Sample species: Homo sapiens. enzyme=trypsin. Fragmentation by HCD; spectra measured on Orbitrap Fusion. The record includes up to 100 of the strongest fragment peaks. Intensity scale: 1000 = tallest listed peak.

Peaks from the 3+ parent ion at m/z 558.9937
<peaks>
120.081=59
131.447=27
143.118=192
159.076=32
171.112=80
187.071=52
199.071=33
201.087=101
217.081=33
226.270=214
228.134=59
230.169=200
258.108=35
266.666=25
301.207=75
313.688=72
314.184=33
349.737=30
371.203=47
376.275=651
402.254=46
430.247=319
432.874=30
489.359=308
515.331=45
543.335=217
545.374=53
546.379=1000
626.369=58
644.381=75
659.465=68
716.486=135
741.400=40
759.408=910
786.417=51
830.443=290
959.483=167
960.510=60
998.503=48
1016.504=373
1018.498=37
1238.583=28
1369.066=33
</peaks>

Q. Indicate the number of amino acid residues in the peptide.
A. 12 residues long.

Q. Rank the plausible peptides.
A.
#1 [+229.1629]-AEITDAEGLGLK[+229.1629], 99%

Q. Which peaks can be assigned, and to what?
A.
143.118: int GL-28
159.076: int DA-28
171.112: int GL
187.071: int DA
199.071: int TD-18
201.087: int AE
217.081: int TD
228.134: int GLG
230.169: whole tag
258.108: int AEG
301.207: b1
376.275: y1
402.254: a2
430.247: b2
489.359: y2
543.335: b3
546.379: y3
626.369: b4-18
644.381: b4
659.465: y4
716.486: y5
741.400: b5-18
759.408: b5
830.443: b6
959.483: b7
998.503: b8-18
1016.504: b8